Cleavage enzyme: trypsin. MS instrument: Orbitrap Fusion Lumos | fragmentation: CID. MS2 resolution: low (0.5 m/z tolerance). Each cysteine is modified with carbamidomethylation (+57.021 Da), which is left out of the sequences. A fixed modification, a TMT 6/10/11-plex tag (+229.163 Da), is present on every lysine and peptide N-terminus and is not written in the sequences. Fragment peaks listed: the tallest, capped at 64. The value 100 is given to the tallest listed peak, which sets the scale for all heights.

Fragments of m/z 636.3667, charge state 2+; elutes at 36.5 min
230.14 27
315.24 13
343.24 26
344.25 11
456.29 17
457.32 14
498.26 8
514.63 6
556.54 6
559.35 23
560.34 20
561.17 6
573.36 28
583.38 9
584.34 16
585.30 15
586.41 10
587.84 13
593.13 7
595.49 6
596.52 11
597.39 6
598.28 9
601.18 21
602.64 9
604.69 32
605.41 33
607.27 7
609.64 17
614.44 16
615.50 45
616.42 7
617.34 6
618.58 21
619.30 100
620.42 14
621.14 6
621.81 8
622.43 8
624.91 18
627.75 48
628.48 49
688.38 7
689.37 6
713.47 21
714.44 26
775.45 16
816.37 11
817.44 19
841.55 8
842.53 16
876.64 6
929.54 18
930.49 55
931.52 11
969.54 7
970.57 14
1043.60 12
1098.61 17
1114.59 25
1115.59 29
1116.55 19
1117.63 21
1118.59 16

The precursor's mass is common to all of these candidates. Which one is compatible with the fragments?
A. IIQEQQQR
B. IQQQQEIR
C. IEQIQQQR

It's A: IIQEQQQR. Matched b and y ion counts: 11 for A, 2 for B and 6 for C.

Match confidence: 99%
Peaks accounted for:
* 315.24 = a(1)
* 343.24 = b(1)
* 456.29 = b(2)
* 556.54 = a(3)
* 559.35 = y(4)
* 584.34 = b(3)
* 627.75 = prec-H2O²⁺
* 688.38 = y(5)
* 713.47 = b(4)
* 816.37 = y(6)
* 841.55 = b(5)
* 929.54 = y(7)
* 969.54 = b(6)